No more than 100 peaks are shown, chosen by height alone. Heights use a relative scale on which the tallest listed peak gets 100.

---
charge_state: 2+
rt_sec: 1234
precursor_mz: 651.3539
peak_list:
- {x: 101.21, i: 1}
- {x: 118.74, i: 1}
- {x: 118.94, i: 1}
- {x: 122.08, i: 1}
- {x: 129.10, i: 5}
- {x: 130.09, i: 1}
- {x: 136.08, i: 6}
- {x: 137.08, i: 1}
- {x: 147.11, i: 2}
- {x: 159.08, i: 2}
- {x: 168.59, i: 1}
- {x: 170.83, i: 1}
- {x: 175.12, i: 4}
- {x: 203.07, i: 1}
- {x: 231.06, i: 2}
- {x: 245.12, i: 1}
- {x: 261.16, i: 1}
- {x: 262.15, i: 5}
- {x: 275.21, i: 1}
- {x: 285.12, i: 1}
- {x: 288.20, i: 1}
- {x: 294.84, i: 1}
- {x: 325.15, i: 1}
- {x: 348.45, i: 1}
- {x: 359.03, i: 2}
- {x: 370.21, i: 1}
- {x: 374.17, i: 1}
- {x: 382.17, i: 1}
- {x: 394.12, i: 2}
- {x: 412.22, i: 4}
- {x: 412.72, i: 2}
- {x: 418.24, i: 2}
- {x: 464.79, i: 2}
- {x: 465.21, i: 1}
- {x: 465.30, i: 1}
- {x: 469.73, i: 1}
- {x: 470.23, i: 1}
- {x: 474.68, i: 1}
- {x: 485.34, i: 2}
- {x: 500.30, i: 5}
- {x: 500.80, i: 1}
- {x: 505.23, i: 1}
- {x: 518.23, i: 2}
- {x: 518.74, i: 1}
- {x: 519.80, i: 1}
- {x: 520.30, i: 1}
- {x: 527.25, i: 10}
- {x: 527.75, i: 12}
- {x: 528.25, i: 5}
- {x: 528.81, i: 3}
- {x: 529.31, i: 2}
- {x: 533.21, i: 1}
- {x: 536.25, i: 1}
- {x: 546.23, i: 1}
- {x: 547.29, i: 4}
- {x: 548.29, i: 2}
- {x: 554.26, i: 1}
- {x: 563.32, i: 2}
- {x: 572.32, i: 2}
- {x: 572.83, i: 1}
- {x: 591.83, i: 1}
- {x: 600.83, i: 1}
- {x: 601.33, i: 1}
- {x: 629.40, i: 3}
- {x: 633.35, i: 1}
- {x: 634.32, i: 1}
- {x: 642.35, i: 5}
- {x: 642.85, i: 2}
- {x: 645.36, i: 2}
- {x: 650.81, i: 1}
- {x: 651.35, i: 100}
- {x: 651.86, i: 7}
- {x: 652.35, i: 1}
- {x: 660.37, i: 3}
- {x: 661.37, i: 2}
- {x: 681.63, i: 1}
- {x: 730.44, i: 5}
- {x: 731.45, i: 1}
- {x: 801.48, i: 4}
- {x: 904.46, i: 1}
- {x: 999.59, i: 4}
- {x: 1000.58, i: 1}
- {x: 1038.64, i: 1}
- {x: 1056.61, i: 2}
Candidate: TGSGPTATGSPLKK, confident, 99%
Calculated monoisotopic mass: 1300.6987 Da
Mass error: -4.2 ppm
Bonds covered: 10 of 13
Observed mass: 1300.693 Da
Fragment annotation: 147.11 = y1, 275.21 = y2, 485.34 = y4, 629.40 = y6, 730.44 = y7, 801.48 = y8, 999.59 = y10, 500.30 = y10^2+, 1056.61 = y11, 528.81 = y11^2+, 572.32 = y12^2+, 600.83 = y13^2+, 159.08 = b2, 129.10 = y1-H2O, 130.09 = y1-NH3, 519.80 = y11-H2O^2+, 563.32 = y12-H2O^2+, 591.83 = y13-H2O^2+, 285.12 = b4-H2O, 382.17 = b5-H2O, 554.26 = b7-H2O, 642.35 = parent-H2O^2+, 500.80 = y10^2+ isotope, 520.30 = y11-H2O^2+ isotope, 529.31 = y11^2+ isotope, 572.83 = y12^2+ isotope, 601.33 = y13^2+ isotope, 642.85 = parent-H2O^2+ isotope, 731.45 = y7 isotope

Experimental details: The sample under study is from Marchantia polymorpha. Protease: trypsin. Instrument: Q Exactive Plus; fragmentation: HCD.